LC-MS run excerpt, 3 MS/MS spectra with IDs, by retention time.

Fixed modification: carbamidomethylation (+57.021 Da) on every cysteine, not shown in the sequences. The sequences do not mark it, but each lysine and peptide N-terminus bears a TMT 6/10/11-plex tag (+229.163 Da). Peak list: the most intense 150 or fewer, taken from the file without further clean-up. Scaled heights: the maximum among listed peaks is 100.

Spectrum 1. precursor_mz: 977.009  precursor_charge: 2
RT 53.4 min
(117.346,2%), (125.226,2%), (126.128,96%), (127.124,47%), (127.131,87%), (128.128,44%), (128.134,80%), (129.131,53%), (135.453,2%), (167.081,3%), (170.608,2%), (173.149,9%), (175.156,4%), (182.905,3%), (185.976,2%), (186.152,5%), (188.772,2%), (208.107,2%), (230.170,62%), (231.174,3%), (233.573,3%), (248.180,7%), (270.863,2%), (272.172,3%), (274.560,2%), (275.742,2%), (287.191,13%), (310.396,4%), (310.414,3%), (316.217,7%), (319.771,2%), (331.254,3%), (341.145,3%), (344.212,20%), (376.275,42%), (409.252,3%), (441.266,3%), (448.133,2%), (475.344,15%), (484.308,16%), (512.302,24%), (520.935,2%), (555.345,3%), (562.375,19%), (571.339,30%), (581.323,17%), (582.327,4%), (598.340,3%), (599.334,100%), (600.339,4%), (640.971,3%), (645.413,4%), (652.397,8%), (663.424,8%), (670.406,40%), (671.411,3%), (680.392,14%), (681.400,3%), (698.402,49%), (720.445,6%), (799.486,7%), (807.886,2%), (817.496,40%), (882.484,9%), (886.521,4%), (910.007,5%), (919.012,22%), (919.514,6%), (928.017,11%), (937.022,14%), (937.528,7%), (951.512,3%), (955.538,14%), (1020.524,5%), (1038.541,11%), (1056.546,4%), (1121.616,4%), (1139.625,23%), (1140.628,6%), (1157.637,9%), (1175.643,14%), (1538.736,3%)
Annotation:
* 126.13 = reporter ion
* 127.12 = reporter ion
* 127.13 = reporter ion
* 128.13 = reporter ion
* 128.13 = reporter ion
* 129.13 = reporter ion
* 230.17 = cleaved tag
* 231.17 = cleaved tag M+1
* 287.19 = b1
* 316.22 = a2
* 344.21 = b2
* 376.28 = y1
* 441.27 = b3
* 475.34 = y2
* 484.31 = a4
* 512.30 = b4
* 562.38 = y3
* 571.34 = a5
* 581.32 = b5-H2O
* 582.33 = b5-H2O M+1
* 599.33 = b5
* 600.34 = b5 M+1
* 645.41 = y4-H2O
* 663.42 = y4
* 670.41 = a6
* 671.41 = a6 M+1
* 680.39 = b6-H2O
* 681.40 = b6-H2O M+1
* 698.40 = b6
* 720.45 = y5
* 799.49 = y6-H2O
* 817.50 = y6
* 882.48 = b8
* 886.52 = y7-H3PO4
* 928.02 = precursor-H3PO4++
* 951.51 = b9-H2O
* 1038.54 = b10-H3PO4
* 1157.64 = y10-H3PO4
Possible peptides:
#1 GGPASVPSSS[Phospho]PGTSVK (90%)
#2 GGPASVPSS[Phospho]SPGTSVK (10%)
Mods: phosphorylation on S10 | Theoretical neutral mass: 1952.0022 Da

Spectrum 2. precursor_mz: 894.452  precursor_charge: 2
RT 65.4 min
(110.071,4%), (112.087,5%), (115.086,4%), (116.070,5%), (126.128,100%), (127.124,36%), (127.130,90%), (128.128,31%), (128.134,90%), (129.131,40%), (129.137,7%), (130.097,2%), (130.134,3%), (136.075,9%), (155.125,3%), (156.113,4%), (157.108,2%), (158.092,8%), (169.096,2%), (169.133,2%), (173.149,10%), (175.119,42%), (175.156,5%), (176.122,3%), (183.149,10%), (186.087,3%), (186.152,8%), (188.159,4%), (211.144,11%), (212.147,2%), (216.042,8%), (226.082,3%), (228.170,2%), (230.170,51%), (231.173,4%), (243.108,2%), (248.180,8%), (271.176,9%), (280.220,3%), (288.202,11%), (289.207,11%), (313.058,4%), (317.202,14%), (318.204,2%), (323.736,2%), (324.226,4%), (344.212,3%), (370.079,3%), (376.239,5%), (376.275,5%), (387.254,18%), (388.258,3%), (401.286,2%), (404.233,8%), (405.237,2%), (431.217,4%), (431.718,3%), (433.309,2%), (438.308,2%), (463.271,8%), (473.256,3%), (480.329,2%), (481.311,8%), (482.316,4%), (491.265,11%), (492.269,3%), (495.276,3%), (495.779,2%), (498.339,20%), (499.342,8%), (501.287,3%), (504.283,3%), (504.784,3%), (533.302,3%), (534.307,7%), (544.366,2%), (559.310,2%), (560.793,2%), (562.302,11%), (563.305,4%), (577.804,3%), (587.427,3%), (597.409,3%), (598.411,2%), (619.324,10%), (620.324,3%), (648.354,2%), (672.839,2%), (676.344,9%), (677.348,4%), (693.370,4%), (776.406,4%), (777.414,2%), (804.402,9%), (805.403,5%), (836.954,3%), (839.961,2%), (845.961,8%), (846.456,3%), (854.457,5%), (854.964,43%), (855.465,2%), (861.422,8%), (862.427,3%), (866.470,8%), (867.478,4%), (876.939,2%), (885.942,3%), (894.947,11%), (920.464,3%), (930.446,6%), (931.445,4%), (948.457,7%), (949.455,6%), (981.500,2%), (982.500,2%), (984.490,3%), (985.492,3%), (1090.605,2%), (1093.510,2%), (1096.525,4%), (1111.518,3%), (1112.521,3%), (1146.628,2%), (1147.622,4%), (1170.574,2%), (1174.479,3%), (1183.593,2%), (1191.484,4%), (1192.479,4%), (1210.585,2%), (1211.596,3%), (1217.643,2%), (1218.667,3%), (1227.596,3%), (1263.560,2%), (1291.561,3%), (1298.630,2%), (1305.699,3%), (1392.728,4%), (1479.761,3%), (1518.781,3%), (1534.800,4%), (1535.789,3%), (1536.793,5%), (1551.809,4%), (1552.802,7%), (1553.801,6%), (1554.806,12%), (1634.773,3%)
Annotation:
* 112.09 = immonium R-NH3
* 126.13 = reporter ion
* 127.12 = reporter ion
* 127.13 = reporter ion
* 128.13 = reporter ion
* 128.13 = reporter ion
* 129.13 = reporter ion
* 129.14 = reporter ion
* 130.13 = reporter ion
* 136.08 = immonium Y
* 157.11 = y1-H2O
* 158.09 = y1-NH3
* 175.12 = y1
* 176.12 = y1 M+1
* 186.09 = internal AGG
* 216.04 = immonium Y(ph)
* 230.17 = cleaved tag
* 231.17 = cleaved tag M+1
* 243.11 = internal GGQ
* 271.18 = y2-NH3
* 288.20 = y2
* 317.20 = b1
* 318.20 = b1 M+1
* 324.23 = internal PLL
* 376.24 = a2
* 401.29 = y3
* 404.23 = b2
* 405.24 = b2 M+1
* 463.27 = a3
* 473.26 = b3-H2O
* 480.33 = y4-H2O
* 481.31 = y4-NH3
* 482.32 = y4-NH3 M+1
* 491.27 = b3
* 492.27 = b3 M+1
* 498.34 = y4
* 499.34 = y4 M+1
* 534.31 = a4
* 562.30 = b4
* 563.31 = b4 M+1
* 597.41 = y5
* 598.41 = y5 M+1
* 619.32 = b5
* 620.32 = b5 M+1
* 648.35 = a6
* 676.34 = b6
* 677.35 = b6 M+1
* 776.41 = a7
* 777.41 = a7 M+1
* 804.40 = b7
* 805.40 = b7 M+1
* 861.42 = b8
* 862.43 = b8 M+1
* 920.46 = a9
* 930.45 = b9-H2O
* 931.45 = b9-H2O M+1
* 948.46 = b9
* 949.46 = b9 M+1
* 984.49 = y8
* 985.49 = y8 M+1
* 1191.48 = b10
* 1192.48 = b10 M+1
Possible peptides:
#1 SSSAGGQGSY[Phospho]VPLLR (95%)
Mods: phosphorylation on Y10 | Theoretical neutral mass: 1786.8818 Da

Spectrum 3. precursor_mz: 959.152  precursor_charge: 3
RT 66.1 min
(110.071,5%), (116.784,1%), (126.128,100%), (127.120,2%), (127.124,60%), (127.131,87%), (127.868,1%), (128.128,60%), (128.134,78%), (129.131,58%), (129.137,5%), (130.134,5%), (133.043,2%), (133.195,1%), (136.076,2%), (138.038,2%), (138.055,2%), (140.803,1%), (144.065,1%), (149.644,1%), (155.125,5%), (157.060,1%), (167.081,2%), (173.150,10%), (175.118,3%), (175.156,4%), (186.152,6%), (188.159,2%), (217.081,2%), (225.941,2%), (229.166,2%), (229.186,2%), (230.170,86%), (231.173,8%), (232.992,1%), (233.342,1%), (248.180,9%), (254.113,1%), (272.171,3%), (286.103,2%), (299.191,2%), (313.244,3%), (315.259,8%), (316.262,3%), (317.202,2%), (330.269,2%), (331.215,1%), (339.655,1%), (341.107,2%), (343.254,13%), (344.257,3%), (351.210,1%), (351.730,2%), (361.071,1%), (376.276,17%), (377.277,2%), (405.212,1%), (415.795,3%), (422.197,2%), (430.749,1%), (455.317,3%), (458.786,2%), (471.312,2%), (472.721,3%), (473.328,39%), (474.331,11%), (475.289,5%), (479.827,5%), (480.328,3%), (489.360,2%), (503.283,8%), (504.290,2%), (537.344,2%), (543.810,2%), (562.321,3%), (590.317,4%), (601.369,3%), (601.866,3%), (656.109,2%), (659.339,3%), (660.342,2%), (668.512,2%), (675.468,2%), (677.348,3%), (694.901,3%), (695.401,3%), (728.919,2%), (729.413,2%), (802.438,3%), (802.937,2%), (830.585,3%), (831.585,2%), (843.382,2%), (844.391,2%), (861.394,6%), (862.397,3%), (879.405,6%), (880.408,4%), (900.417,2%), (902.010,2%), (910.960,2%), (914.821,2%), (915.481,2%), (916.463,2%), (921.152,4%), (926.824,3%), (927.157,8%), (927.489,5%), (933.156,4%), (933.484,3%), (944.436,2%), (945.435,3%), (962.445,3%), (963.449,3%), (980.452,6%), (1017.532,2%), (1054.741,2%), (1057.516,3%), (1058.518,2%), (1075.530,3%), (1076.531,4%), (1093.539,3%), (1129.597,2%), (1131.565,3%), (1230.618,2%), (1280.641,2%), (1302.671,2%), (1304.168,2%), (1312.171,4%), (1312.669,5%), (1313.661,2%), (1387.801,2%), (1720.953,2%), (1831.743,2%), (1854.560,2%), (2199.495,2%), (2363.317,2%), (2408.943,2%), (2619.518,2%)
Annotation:
* 126.13 = reporter ion
* 127.12 = reporter ion
* 127.12 = reporter ion
* 127.13 = reporter ion
* 128.13 = reporter ion
* 128.13 = reporter ion
* 129.13 = reporter ion
* 129.14 = reporter ion
* 130.13 = reporter ion
* 133.04 = immonium C(cam)
* 230.17 = cleaved tag
* 231.17 = cleaved tag M+1
* 315.26 = a1
* 316.26 = a1 M+1
* 343.25 = b1
* 344.26 = b1 M+1
* 376.28 = y1
* 377.28 = y1 M+1
* 415.80 = y3++
* 455.32 = y2-H2O
* 471.31 = y4-NH3++
* 473.33 = y2
* 474.33 = y2 M+1
* 475.29 = a2
* 479.83 = y4++
* 480.33 = y4++ M+1
* 503.28 = b2
* 504.29 = b2 M+1
* 562.32 = a3
* 590.32 = b3
* 601.37 = y6++
* 601.87 = y6++ M+1
* 659.34 = b4-H2O
* 660.34 = b4-H2O M+1
* 677.35 = b4
* 729.41 = internal ENQK
* 830.59 = y3
* 831.59 = y3 M+1
* 861.39 = b6-H2O
* 862.40 = b6-H2O M+1
* 879.41 = b6
* 880.41 = b6 M+1
* 962.45 = b7-H2O
* 963.45 = b7-H2O M+1
* 980.45 = b7
* 1075.53 = b8-H2O
* 1076.53 = b8-H2O M+1
* 1093.54 = b8
* 1387.80 = y8
Possible peptides:
#1 LCSSSDTLVS[Phospho]EGEENQKPK (95%)
Mods: phosphorylation on S10 | Theoretical neutral mass: 2874.4291 Da

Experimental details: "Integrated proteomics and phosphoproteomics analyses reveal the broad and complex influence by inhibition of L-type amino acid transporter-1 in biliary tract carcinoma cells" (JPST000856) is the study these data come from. Organism: Homo sapiens. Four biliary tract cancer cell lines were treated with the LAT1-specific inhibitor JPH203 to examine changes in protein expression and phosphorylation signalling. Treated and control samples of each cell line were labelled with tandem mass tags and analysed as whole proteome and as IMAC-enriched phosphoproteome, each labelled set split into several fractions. Sample details: strain: HuCCT1; material: biliary tract cancer cells; extract: IMAC phosphopeptide enrichment. Peptides were produced with trypsin as the protease. Spectra were acquired on Q Exactive.